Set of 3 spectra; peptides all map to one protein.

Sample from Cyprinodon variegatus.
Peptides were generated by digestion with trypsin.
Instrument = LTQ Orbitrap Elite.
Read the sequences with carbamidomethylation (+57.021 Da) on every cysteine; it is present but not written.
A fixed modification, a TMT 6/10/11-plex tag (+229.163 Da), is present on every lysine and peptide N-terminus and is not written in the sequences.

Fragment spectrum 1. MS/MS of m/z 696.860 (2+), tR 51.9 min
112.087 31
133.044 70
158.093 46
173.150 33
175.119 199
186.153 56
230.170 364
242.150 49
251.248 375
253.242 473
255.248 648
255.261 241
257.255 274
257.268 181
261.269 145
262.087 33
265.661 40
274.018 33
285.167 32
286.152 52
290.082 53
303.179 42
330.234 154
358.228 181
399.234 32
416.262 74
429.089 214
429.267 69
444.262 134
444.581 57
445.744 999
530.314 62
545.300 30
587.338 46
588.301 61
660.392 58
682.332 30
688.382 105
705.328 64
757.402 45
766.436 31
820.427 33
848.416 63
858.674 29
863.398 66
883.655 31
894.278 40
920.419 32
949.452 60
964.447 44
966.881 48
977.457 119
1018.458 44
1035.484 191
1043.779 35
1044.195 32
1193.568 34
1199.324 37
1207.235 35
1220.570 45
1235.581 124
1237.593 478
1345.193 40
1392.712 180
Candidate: QATGTCELQR
Match probability: 99%
Next best: none close
Peaks accounted for: 112.087 immonium R-NH3, 133.044 immonium C(cam), 158.093 y1-NH3, 175.119 y1, 230.170 whole tag, 285.167 y2-H2O, 286.152 y2-NH3, 303.179 y2, 330.234 a1, 358.228 b1, 399.234 y3-NH3, 416.262 y3, 429.267 b2, 530.314 b3, 545.300 y4, 587.338 b4, 660.392 a5, 688.382 b5, 705.328 y5, 848.416 b6, 863.398 y7, 964.447 y8, 977.457 b7, 1018.458 y9-NH3, 1035.484 y9, 1392.712 precursor

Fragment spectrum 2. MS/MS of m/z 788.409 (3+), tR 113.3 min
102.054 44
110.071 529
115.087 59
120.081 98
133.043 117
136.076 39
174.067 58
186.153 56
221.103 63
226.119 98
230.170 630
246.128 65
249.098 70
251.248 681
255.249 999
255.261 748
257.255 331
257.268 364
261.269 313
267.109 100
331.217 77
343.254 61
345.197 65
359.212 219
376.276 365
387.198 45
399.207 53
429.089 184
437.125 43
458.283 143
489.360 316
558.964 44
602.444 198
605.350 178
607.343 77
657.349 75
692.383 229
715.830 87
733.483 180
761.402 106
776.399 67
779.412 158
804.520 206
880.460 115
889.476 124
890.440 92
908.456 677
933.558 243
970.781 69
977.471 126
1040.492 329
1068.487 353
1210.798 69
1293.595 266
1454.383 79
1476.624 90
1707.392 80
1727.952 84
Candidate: EVFSSECPQHEAMLLK
Match probability: 99%
Next best: none close
Peaks accounted for: 102.054 immonium E, 110.071 immonium H, 120.081 immonium F, 133.043 immonium C(cam), 226.119 internal PQ, 230.170 whole tag, 249.098 internal HE-H2O, 267.109 internal HE, 331.217 a1, 359.212 b1, 376.276 y1, 458.283 b2, 489.360 y2, 602.444 y3, 605.350 b3, 692.383 b4, 715.830 b10^2, 733.483 y4, 761.402 b5-H2O, 779.412 b5, 804.520 y5, 880.460 a6, 890.440 b6-H2O, 908.456 b6, 933.558 y6, 1040.492 a7, 1068.487 b7, 1293.595 b9

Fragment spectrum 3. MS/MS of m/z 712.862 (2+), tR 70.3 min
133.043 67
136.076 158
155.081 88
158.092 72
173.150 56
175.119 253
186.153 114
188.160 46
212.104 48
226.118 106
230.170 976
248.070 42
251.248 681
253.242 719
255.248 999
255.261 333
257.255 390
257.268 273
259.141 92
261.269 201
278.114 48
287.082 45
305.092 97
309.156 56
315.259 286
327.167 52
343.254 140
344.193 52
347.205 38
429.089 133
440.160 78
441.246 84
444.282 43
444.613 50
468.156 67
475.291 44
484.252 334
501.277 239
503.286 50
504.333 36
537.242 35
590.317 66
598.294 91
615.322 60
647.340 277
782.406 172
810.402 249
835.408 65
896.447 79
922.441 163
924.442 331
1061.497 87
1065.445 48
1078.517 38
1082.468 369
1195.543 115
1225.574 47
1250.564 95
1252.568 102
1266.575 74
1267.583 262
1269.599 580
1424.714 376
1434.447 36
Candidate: ICSGYNPGATR
Match probability: 99%
Next best: none close
Peaks accounted for: 133.043 immonium C(cam), 136.076 immonium Y, 158.092 y1-NH3, 175.119 y1, 226.118 internal PGA, 230.170 whole tag, 259.141 y2-NH3, 287.082 internal CSG-H2O, 305.092 internal CSG, 315.259 a1, 327.167 internal PGAT, 343.254 b1, 347.205 y3, 468.156 internal CSGY, 475.291 a2, 484.252 y5-NH3, 501.277 y5, 503.286 b2, 590.317 b3, 598.294 y6-NH3, 615.322 y6, 647.340 b4, 782.406 a5, 810.402 b5, 835.408 y8, 896.447 a6, 922.441 y9, 924.442 b6, 1061.497 b8-NH3, 1065.445 y10-NH3, 1078.517 b8, 1082.468 y10, 1424.714 precursor

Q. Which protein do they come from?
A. ELMO/CED-12 domain containing 2 (A0A3Q2FFD6).

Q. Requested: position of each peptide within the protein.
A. QATGTCELQR (24-33), ICSGYNPGATR (34-44), EVFSSECPQHEAMLLK (119-134).

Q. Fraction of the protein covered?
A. Coverage: 37 of 295 residues, 13%.